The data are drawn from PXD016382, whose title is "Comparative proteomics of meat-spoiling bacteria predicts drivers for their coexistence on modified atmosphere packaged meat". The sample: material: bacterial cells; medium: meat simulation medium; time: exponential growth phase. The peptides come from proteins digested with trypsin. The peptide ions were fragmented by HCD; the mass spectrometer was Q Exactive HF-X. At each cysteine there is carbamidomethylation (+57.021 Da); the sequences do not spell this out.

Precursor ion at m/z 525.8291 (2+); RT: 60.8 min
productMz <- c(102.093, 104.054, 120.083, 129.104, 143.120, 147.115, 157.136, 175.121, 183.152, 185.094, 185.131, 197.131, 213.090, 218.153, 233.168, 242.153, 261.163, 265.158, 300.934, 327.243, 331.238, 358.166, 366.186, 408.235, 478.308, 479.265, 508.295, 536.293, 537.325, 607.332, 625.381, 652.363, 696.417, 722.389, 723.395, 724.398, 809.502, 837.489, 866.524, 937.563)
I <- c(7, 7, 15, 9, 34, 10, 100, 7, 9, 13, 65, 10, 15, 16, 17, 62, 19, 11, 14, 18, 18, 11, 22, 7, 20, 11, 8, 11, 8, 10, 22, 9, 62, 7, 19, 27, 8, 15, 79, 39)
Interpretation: LAGIAFFLAK, 0.99
Modifications: none | Chemical formula: C53H83N11O11 | Intensity explained: 68% | Bonds covered: 9 of 9 | Protein match: Phage tail protein (CNY62_02420, A0A291BVX9) | Residues: 432-441 | Observed mass: 1049.644 Da | Order not shown by the fragments: none
Fragment annotation: y_1 at 147.115; y_2 at 218.153; y_3 at 331.238; y_4 at 478.308; y_5 at 625.381; y_6 at 696.417; y_7 at 809.502; y_8 at 866.524; y_9 at 937.563; b_2 at 185.131; b_3 at 242.153; y_1-H2O at 129.104; a_2 at 157.136; internal FL-CO at 233.168; internal FL at 261.163; internal AFF at 366.186; internal FFL at 408.235; immonium F at 120.083